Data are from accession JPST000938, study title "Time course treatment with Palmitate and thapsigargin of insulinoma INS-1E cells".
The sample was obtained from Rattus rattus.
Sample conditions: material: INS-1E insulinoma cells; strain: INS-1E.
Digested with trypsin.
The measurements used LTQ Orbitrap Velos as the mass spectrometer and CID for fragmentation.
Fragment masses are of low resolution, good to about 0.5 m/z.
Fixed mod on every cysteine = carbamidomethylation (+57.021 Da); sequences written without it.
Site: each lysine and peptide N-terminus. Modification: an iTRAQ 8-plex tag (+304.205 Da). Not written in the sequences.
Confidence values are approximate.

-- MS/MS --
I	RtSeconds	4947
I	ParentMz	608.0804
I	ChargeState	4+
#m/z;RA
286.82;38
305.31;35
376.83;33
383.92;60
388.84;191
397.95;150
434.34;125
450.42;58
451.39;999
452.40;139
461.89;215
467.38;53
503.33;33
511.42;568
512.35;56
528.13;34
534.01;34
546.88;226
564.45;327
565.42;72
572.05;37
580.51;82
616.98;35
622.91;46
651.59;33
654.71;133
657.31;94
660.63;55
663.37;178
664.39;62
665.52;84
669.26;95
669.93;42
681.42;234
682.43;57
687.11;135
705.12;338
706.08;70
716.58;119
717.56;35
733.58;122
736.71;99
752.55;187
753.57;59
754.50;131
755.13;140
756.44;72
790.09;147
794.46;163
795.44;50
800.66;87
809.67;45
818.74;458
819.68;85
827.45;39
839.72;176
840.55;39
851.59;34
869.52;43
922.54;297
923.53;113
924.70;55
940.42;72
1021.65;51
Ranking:
1) ECSLQVAEDELVSTLK (prob. 0.99)
Modified residues: only the fixed ones
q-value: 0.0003
Source protein: Ubiquitin-like protein 4A (Ubl4a, B2GV38)
Protein positions: 12-27
Precursor neutral mass: 2428.292 Da
Fragment assignments:
376.83: y4(2+)
397.95: b4(2+)
434.34: b1
451.39: y1
452.40: y1 M+1
511.42: b6(2+)
564.45: y2
565.42: y2 M+1
663.37: b3-H2O
664.39: b3-H2O M+1
665.52: y3
669.26: b9(2+) or y9(2+)
681.42: b3
682.43: b3 M+1
705.12: y10(2+)
733.58: b10(2+)
752.55: y4
753.57: y4 M+1
754.50: y11(2+)
790.09: b11(2+)
794.46: b4
795.44: b4 M+1
818.74: y12(2+)
839.72: b12(2+)
851.59: y5
922.54: b5
923.53: b5 M+1
1021.65: b6